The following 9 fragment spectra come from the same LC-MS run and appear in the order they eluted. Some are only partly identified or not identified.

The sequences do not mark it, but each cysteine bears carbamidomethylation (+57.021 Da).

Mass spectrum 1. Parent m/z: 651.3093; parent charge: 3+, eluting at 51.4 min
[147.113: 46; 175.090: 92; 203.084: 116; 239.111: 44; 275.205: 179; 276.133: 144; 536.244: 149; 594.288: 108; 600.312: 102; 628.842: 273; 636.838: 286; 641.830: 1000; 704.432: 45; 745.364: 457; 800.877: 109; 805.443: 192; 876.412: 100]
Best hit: ADFQAQDNQQGSGTLDKK selected as M+1 (prob. 60%)
Ion assignments: 147.113 y1, 275.205 y2, 805.443 y8, 745.364 y14(2+), 800.877 y15-NH3(2+)

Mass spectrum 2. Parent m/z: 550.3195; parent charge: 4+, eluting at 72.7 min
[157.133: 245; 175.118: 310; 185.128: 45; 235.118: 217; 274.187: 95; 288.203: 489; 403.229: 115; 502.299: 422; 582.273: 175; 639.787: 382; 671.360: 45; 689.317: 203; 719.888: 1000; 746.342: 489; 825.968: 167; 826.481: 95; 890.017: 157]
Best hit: LAPHKVIPGNRPSNTLVVER selected as M+1 (prob. 75%) or LAPHKVIPGNRPSNTIVVER selected as M+1 (prob. 10%)
The I/L forms fit the peaks equally well.
Ion assignments, assuming the first: 175.118 y1, 403.229 y3, 502.299 y4, 671.360 y12(2+), 719.888 y13(2+), 825.968 y15(2+), 890.017 y16(2+), 185.128 b2, 157.133 a2, 235.118 internal PH

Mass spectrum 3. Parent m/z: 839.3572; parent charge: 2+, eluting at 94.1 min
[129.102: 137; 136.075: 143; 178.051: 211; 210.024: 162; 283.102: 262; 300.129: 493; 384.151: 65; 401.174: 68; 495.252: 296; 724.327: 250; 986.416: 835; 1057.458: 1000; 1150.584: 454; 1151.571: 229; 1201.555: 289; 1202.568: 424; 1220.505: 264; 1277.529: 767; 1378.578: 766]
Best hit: NGQTGYAFDNN(deam)GGYAK (prob. 80%) or NGQTGYAFDN(deam)NGGYAK (prob. 10%)
The site of the modification is ambiguous.
Ion assignments, assuming the first: 495.252 y5, 724.327 y7, 986.416 y9, 1057.458 y10, 1220.505 y11, 1277.529 y12, 1378.578 y13, 300.129 b3, 401.174 b4, 129.102 y1-H2O, 283.102 b3-NH3, 384.151 b4-NH3, 136.075 Imm-Y

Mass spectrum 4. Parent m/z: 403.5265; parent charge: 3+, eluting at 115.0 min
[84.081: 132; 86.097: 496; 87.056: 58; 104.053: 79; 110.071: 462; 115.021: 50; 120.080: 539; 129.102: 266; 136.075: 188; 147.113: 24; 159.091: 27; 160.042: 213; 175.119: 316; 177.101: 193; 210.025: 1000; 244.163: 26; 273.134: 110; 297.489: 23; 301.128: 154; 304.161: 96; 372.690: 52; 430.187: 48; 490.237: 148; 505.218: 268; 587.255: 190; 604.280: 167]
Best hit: HYFGVNWER selected as M+1 (prob. 99%)
Ion assignments: 175.119 y1, 304.161 y2, 490.237 y3, 301.128 b2, 505.218 b4, 604.280 b5, 587.255 y4-NH3, 430.187 b3-H2O, 273.134 a2, 87.056 Imm-N, 110.071 Imm-H, 120.080 Imm-F, 136.075 Imm-Y, 159.091 Imm-W

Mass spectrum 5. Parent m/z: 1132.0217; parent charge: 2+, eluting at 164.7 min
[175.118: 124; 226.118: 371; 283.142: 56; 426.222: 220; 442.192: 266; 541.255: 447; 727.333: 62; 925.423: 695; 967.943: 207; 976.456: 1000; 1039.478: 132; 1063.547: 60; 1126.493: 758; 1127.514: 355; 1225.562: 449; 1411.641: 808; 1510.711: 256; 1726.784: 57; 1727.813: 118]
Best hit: YFPQSEVWVSNPTWDNHR selected as M+1 (prob. 99%)
Ion assignments: 175.118 y1, 426.222 y3, 541.255 y4, 727.333 y5, 925.423 y7, 1039.478 y8, 1126.493 y9, 1225.562 y10, 1411.641 y11, 1510.711 y12, 1726.784 y14, 976.456 y16(2+), 967.943 y16-NH3(2+), 283.142 a2, 226.118 internal PQ, 442.192 internal PQSE

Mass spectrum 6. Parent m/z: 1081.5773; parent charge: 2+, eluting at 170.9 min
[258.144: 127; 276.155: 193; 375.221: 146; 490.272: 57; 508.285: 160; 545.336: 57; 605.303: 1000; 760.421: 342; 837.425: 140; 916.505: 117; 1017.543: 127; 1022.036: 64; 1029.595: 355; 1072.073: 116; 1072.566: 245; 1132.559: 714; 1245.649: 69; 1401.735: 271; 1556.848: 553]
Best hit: GIYRN(deam)GEIIDLGVSQGLVEK selected as M+1 (prob. 90%)
Ion assignments: 276.155 y2, 375.221 y3, 545.336 y5, 760.421 y7, 916.505 y9, 1029.595 y10, 1556.848 y15, 490.272 b4, 605.303 b5, 1017.543 b9, 1132.559 b10, 1245.649 b11, 1401.735 b13, 837.425 b16(2+), 258.144 y2-H2O, 1072.073 parent-H2O(2+), 1072.566 parent-NH3(2+)

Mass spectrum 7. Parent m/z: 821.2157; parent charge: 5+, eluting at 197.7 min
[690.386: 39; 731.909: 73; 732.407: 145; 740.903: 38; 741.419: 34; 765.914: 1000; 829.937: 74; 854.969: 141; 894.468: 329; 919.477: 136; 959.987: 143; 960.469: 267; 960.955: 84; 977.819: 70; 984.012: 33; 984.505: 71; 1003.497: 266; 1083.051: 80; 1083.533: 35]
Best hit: VLHSFKEGPGTLITIDEEESMEQPIISGIAFNRDEAK selected as M+1 (prob. 90%)
Ion assignments: 765.914 y14(2+), 829.937 y15(2+), 894.468 y16(2+), 959.987 y17(2+), 1003.497 y18(2+), 690.386 b13(2+), 740.903 b14(2+), 854.969 b16(2+), 919.477 b17(2+), 984.012 b18(2+), 731.909 b14-H2O(2+), 732.407 b14-NH3(2+), 1083.051 b20-H2O(2+), 1083.533 b20-NH3(2+)

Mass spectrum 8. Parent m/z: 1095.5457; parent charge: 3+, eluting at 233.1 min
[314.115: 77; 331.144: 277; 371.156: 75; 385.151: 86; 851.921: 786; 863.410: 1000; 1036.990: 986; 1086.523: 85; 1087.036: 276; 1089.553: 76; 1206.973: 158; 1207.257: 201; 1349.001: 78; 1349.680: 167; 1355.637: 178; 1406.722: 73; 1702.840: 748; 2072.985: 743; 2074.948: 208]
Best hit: QAMAAGGIDALLVPSADPHLSEYLPGYWQGR selected as M+1 (prob. 60%)
Ion assignments: 863.410 y7, 1355.637 y11, 1702.840 y14, 851.921 y14(2+), 2072.985 y18, 1036.990 y18(2+), 1086.523 y19(2+), 331.144 b3, 314.115 b3-NH3, 385.151 b4-NH3, 1089.553 parent-NH3(3+), 371.156 internal PSAD

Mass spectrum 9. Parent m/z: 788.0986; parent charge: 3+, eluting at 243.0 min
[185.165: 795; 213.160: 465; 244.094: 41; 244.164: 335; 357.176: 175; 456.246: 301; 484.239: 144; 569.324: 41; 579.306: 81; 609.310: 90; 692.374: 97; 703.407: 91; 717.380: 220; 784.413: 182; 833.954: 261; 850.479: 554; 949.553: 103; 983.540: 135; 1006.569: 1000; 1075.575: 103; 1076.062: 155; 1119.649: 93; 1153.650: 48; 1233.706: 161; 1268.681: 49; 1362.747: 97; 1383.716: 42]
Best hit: VLPSEGIVALDN(deam)GIYKIWFAR (prob. 90%)
Ion assignments: 579.306 y4, 692.374 y5, 983.540 y7, 1153.650 y9, 1268.681 y10, 1383.716 y11, 784.413 y13(2+), 833.954 y14(2+), 1075.575 y19(2+), 717.380 y19(3+), 213.160 b2, 185.165 a2, 484.239 internal PSEGI

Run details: Organism(s): Pseudomonas putida KT2440. The sample: strain: PaW85 (KT2440 isogenic); material: whole cells; genotype: rluA deletion; medium: M9 glucose + casamino acids; time: mid-log phase. Digestion protease: trypsin. Note that the instrument was LTQ Orbitrap XL.